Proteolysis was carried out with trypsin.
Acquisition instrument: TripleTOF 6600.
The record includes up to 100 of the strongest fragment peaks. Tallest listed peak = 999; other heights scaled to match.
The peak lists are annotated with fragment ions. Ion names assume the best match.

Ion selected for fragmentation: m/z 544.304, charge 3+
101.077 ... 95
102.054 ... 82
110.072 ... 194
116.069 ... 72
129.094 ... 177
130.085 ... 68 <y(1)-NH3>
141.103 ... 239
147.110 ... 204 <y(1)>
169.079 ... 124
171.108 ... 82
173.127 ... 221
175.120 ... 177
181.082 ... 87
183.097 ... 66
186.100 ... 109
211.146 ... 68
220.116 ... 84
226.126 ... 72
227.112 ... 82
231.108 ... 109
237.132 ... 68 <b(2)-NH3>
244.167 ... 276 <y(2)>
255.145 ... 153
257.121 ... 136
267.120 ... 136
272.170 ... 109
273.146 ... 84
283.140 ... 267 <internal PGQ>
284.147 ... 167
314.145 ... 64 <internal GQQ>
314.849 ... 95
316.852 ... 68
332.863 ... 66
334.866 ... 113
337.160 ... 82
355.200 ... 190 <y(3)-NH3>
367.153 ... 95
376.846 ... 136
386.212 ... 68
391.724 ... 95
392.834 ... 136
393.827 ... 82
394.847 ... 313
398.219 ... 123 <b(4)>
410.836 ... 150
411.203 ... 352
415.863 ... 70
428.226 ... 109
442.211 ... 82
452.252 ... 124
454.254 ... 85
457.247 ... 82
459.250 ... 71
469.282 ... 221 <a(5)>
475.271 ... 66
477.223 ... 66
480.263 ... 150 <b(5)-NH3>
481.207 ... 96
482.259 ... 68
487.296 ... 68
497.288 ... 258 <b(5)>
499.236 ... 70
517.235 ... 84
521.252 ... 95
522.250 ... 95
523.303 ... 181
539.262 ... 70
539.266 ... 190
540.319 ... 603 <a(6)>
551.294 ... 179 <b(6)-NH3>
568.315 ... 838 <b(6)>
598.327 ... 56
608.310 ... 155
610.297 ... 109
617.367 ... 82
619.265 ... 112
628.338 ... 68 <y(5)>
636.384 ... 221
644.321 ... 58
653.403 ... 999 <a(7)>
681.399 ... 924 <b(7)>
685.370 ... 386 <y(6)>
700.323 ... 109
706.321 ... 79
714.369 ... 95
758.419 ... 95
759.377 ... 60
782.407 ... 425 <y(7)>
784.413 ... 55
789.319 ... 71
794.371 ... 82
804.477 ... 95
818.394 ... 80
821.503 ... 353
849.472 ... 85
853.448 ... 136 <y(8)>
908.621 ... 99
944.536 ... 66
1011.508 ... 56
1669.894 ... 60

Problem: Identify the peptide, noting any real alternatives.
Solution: {"RPSGVALPAPGQQQPK": "very strong, 99%"}

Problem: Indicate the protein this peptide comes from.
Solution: Superfamily II DNA and RNA helicases (Cgl1450, Q8NQI4), residues 386 to 401.

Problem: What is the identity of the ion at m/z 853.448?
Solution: The peak at m/z 853.448 is the ion y(8), which here means the last 8 residues (APGQQQPK), charge 1+.

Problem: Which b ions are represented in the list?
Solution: b4, b5, b6 and b7.

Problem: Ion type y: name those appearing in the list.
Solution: y1, y2, y5, y6, y7 and y8.